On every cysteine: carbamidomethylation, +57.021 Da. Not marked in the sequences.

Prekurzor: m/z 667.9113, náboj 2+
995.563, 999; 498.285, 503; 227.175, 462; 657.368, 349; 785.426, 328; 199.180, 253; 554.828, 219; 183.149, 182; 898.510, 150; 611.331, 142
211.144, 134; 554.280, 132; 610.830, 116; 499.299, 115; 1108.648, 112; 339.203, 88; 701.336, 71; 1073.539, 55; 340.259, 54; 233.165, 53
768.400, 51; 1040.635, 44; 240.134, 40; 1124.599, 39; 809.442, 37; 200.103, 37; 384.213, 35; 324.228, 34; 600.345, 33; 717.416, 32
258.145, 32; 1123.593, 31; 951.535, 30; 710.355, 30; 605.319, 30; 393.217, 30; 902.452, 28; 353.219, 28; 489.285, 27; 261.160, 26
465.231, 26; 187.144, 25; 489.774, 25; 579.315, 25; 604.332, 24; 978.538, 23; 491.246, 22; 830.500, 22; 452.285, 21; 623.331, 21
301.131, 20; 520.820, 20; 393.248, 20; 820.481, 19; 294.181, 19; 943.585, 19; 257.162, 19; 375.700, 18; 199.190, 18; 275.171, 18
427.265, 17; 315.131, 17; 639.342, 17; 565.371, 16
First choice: ILLPLQGTPAGVR
Chance of being right: 99%
Mods: none
Formula: C61H107N17O16
Monoisotopic mass: 1333.8082 Da
Matched intensity: 75%
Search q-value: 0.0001
Protein's organism: Chaetomium thermophilum
Precursor neutral mass: 1333.808 Da
Labelled peaks:
* 183.149 = internal LP-28
* 199.180 = a2
* 211.144 = internal LP
* 227.175 = b2
* 257.162 = y2-17
* 324.228 = internal LLP
* 339.203 = internal PLQ
* 340.259 = b3
* 384.213 = y8-18^2
* 393.217 = y8^2
* 452.285 = internal LPLQ
* 489.285 = y10-18^2
* 489.774 = y10-17^2
* 498.285 = y10^2
* 499.299 = y5
* 554.828 = y11^2
* 600.345 = y6
* 657.368 = y7
* 768.400 = y8-17
* 785.426 = y8
* 898.510 = y9
* 978.538 = y10-17
* 995.563 = y10
* 1108.648 = y11

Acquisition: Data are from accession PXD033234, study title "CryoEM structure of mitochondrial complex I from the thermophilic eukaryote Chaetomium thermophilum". Organism of origin: Thermochaetoides thermophila. Sample details: material: purified mitochondrial complex I. The digesting enzyme was trypsin. Mass spectrometer: Orbitrap Fusion Lumos. Fragmentation method: HCD.